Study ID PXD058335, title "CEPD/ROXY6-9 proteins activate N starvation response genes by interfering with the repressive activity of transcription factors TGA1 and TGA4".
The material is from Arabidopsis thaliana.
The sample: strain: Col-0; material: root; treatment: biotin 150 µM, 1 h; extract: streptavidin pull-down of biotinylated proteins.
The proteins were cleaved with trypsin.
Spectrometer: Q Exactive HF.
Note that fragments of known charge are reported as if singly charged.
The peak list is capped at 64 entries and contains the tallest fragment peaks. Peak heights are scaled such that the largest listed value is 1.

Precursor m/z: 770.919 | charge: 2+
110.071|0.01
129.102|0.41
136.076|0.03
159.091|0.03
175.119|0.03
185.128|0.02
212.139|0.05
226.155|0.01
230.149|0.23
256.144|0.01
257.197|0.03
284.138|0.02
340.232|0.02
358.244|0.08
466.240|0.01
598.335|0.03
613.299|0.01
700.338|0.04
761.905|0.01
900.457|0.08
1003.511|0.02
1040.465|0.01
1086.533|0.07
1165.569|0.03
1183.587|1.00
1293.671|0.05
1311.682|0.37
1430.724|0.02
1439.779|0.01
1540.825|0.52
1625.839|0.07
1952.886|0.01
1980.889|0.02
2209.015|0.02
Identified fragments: 175.119 -> y1; 466.240 -> y4; 700.338 -> y6; 900.457 -> y8; 1086.533 -> y9; 1183.587 -> y10; 1311.682 -> y11; 1439.779 -> y12; 230.149 -> b2; 358.244 -> b3; 1165.569 -> y10-H2O; 1293.671 -> y11-H2O; 212.139 -> b2-H2O; 340.232 -> b3-H2O; 761.905 -> prec-H2O(2+); 1540.825 -> prec; 226.155 -> KP internal; 256.144 -> PW-CO internal; 257.197 -> KK internal; 284.138 -> PW internal; 159.091 -> imm. W
Match: TKKPWSLSFSFGR [very strong]
Mods: none
Molecular formula: C73H109N19O18
Calculated monoisotopic mass: 1539.8198 Da
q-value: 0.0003